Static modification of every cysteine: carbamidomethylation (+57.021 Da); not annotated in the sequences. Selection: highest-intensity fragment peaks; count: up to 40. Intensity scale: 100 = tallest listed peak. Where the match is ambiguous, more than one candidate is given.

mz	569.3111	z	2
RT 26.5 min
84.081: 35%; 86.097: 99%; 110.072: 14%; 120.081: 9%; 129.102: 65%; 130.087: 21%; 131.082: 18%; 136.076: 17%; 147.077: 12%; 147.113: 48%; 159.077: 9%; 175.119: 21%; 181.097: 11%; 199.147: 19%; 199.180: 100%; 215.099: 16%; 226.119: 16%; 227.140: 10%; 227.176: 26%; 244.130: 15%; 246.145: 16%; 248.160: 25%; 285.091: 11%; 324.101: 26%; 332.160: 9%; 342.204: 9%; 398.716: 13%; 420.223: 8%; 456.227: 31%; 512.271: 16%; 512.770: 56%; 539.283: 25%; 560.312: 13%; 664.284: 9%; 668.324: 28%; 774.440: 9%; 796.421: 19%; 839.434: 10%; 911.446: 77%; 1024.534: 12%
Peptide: LLDKEGYATK
Posterior probability: 99%
Modifications: none; Mass error: -0.1 ppm; Matched intensity: 73%; Observed mass: 1136.608 Da
Assigned peaks:
147.113,y(1)
248.160,y(2)
539.283,y(5)
668.324,y(6)
796.421,y(7)
398.716,y(7)^2+
911.446,y(8)
456.227,y(8)^2+
1024.534,y(9)
512.770,y(9)^2+
227.176,b(2)
342.204,b(3)
129.102,y(1)-H2O
130.087,y(1)-NH3
199.180,a(2)
560.312,precursor-H2O^2+
244.130,internal DK
84.081,imm K-NH3
86.097,imm L/I
136.076,imm Y

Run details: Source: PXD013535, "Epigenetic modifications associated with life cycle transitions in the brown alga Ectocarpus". Origin (species): Ectocarpus siliculosus. The study surveys histone post-translational modifications in the brown alga Ectocarpus by mass spectrometry of gel-purified histones. It combines this census with ChIP-seq and RNA-seq of sporophyte and gametophyte generations to relate histone marks to generation-biased gene expression. The deposited runs are identification runs. Recorded for this sample: strain: Ec32; material: histones from isolated nuclei; extract: acid-extracted histones, SDS-PAGE gel band, protease digest. The protease here was trypsin. The peptide ions were fragmented by HCD; the mass spectrometer was Q Exactive HF-X.